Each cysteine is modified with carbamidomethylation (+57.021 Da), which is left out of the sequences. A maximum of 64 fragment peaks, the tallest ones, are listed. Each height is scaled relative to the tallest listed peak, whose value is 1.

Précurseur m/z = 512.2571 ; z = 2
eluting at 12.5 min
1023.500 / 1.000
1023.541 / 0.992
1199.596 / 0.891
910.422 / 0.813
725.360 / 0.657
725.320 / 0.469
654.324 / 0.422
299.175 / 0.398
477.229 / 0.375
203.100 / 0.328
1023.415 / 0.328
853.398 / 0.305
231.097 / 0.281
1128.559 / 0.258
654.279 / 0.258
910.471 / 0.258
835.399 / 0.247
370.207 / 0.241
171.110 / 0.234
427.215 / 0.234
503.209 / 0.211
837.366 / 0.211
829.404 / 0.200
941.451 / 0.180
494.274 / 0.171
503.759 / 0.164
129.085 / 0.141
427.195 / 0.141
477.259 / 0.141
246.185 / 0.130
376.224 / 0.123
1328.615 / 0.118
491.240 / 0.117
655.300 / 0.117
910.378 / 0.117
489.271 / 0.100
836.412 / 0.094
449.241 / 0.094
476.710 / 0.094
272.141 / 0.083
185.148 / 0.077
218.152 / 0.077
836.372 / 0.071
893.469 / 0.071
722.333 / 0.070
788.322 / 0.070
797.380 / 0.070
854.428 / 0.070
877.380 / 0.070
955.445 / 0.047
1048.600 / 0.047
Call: IGQAYDSAAK 99%
Mods: none | Elemental formula: C44H70N12O16 | Error: -3.5 ppm | Matched intensity: 42% | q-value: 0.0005 | Protein: Autophagy-related protein 9 (T265_12945, A0A074ZZU7) | Residues: 433-442 | Order taken from the database: S7-A8
Peaks accounted for:
171.110,b2
218.152,y2
299.175,b3
370.207,b4
376.224,y4
427.215,y8 2+
491.240,y5
503.759,p-NH3 2+
654.324,y6
725.360,y7
835.399,y8-H2O
836.372,y8-NH3
836.412,y8-H2O 13C
853.398,y8
877.380,b9
910.422,y9
1023.500,p

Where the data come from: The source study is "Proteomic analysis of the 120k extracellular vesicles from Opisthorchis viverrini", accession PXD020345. The sample is from Opisthorchis viverrini. Sample details: material: 120k extracellular vesicles from adult worm excretory/secretory products; medium: RPMI 1640 with 1% glucose; extract: intravesicular cargo proteins (sonication release); fraction: gel slice 3. Digestion protease: trypsin. The peptides were measured on TripleTOF 6600.